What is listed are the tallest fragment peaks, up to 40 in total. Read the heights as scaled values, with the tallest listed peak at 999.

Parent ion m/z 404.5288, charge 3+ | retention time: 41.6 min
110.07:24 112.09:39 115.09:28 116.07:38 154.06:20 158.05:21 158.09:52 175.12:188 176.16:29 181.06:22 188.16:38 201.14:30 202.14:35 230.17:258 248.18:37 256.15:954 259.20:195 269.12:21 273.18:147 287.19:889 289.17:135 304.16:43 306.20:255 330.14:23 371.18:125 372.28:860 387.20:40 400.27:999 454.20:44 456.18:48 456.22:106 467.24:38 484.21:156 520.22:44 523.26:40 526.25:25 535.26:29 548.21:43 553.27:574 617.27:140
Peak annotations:
y1 +R: 175.12
y2 +E: 304.16
b1 +[TMT6plex]-G: 287.19
b2 +L: 400.27
y1-NH3: 158.09
y3-CH4SO: 387.20
y4-H3PO4: 520.22
y5-H3PO4: 617.27
a1: 259.20
a2: 372.28
Imm-R-NH3: 112.09
cleaved tag: 230.17
Top candidate: [TMT6plex]-GLPPS[Phospho]M[Oxidation]ER
How sure: firm
Modified residues: a TMT 6/10/11-plex tag on the N-terminus, phosphorylation on S5 and oxidation on M6
Elemental formula: C45[13C]4H84N12[15N]O18PS
Precursor error: +2.1 ppm
Explained intensity: 55%
Bond coverage: 4 of 7
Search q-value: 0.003
Protein: RNA-binding motif protein, X chromosome (RBMX, P38159)
Residues: 348-355
Measured neutral mass: 1210.565 Da
Order not fixed by the main ion series: P3-M6

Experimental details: organism=Homo sapiens. Recorded for this sample: material: biliary tract cancer cells; strain: KKU-100; time: 30 min; extract: Fe(III)-IMAC phosphopeptide enrichment. The proteins underwent trypsin digestion. Instrument of acquisition: Q Exactive.